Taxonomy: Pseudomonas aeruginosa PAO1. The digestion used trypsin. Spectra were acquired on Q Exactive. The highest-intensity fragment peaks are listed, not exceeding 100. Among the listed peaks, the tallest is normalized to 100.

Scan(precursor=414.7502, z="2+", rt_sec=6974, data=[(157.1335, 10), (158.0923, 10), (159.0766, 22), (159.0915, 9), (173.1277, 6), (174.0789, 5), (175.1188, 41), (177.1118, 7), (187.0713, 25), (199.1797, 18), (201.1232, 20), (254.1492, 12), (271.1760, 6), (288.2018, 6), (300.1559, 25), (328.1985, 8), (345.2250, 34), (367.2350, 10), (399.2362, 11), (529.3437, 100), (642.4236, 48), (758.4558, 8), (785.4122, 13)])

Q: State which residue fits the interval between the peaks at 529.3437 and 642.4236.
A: The spacing of 113.0799 matches leucine or isoleucine (L/I), whose residue mass is 113.0841.

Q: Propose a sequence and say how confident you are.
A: {"ADLLAGLR": 0.99}

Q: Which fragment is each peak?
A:
m/z 158.0923: y1-NH3
m/z 159.0766: a2
m/z 175.1188: y1
m/z 187.0713: b2
m/z 271.1760: y2-NH3
m/z 288.2018: y2
m/z 300.1559: b3
m/z 328.1985: y3-NH3
m/z 345.2250: y3
m/z 399.2362: y4-NH3
m/z 529.3437: y5
m/z 642.4236: y6

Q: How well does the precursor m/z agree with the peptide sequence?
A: Using the theoretical m/z of 414.7505, one obtains an error of -0.8 ppm.

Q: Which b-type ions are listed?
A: b2 and b3.

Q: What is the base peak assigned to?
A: What appears at m/z 529.3437 is y5, namely the last 5 residues (LAGLR), charge 1+.